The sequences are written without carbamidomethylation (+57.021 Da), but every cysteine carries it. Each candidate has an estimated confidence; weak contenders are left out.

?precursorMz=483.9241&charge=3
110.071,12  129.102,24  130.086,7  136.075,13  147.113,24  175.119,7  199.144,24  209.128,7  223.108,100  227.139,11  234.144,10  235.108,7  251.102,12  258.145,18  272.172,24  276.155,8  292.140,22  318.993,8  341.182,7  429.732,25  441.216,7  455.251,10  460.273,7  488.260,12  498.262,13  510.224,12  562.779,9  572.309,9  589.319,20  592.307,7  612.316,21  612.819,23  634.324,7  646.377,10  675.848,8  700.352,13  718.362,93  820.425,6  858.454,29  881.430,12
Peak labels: y1 +K 147.11, y2 +E 276.16, y5 +KLE 646.38, y7 +PD 858.45, y7^2+ 429.73, y8^2+ +H 498.26, y9^2+ +E 562.78, y10^2+ +V 612.32, b2 +[Delta:H(2)C(2)]-VT 227.14, b4 +VE 455.25, b5 +H 592.31, y1-H2O 129.10, y1-NH3 130.09, y2-H2O 258.15, b2-H2O 209.13, a2 199.14, int(PDK) 341.18, imm(H) 110.07, y10^2+ iso1 612.82
Candidates: {"[Delta:H(2)C(2)]-VTVEHPDKLEEK": "60%"}

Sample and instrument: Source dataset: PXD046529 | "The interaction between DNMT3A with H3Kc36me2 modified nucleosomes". The sample comes from Homo sapiens. DNMT3A1(1-427):H3Kc36me2 nucleosome complex cross-linked with EDC/sulfo-NHS, high-MW SDS-PAGE bands excised, trypsin digested, StageTip desalted; EASY-Spray 50 cm C18 nanoLC, Orbitrap Fusion Lumos, DDA, HCD, high/high acquisition. The sample: material: recombinant DNMT3A1 (1-427) in complex with H3Kc36me2 nucleosomes; treatment: EDC/sulfo-NHS cross-linking; extract: gel bands above DNMT3A1 1-427, tryptic digest. Digestion: trypsin. The mass spectrometer was Orbitrap Fusion Lumos.